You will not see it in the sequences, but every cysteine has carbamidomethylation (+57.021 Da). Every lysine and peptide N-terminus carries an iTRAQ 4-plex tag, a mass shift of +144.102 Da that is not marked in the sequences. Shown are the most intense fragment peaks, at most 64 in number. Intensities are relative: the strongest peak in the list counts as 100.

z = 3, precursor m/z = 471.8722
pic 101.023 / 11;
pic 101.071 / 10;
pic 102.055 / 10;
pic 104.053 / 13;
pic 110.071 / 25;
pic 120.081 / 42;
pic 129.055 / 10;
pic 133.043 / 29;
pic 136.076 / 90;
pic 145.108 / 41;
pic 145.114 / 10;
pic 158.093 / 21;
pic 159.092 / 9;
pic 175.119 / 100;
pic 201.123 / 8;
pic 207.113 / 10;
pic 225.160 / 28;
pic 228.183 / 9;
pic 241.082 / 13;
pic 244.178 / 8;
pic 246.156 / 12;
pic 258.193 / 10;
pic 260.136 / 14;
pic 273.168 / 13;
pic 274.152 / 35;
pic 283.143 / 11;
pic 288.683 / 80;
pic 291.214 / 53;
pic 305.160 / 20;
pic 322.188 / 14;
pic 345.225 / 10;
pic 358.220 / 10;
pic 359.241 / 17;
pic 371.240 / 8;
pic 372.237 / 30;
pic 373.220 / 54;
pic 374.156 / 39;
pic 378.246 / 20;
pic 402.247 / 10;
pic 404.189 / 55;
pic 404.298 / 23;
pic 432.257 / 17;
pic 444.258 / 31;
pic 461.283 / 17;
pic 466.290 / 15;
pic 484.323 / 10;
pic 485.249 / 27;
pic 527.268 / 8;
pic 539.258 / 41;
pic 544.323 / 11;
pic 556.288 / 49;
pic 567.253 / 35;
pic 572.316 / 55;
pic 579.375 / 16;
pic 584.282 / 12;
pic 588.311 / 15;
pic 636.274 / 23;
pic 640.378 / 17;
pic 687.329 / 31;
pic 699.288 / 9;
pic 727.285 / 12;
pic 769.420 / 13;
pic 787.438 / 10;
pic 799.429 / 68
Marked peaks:
- y1 +R, 175.119
- y2 +F, 322.188
- y3 +Y, 485.249
- y4 +A, 556.288
- y5 +M, 687.329
- b1 +D, 260.136
- b3 +SG, 404.189
- b4 +Y, 567.253
- b5 +C, 727.285
- y1-NH3, 158.093
- y2-NH3, 305.160
- y4-NH3, 539.258
- a5, 699.288
- Imm-M, 104.053
- Imm-F, 120.081
- Imm-C(cam), 133.043
- Imm-Y, 136.076
- tag ion, 145.108
Likeliest peptide: DSGYCMAYFR
How sure: confident
Modified residues: only the fixed ones
Error: -1.9 ppm
Bond coverage: 8 of 9
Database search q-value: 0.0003
From protein: Eppin (Eppin, Q9DA01)

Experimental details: The biological material was derived from Mus musculus. Sample conditions: material: sperm; itraq mix: Cmtm4 knockout and wild type. The protein sample was treated with trypsin for digestion. MS used: Q Exactive.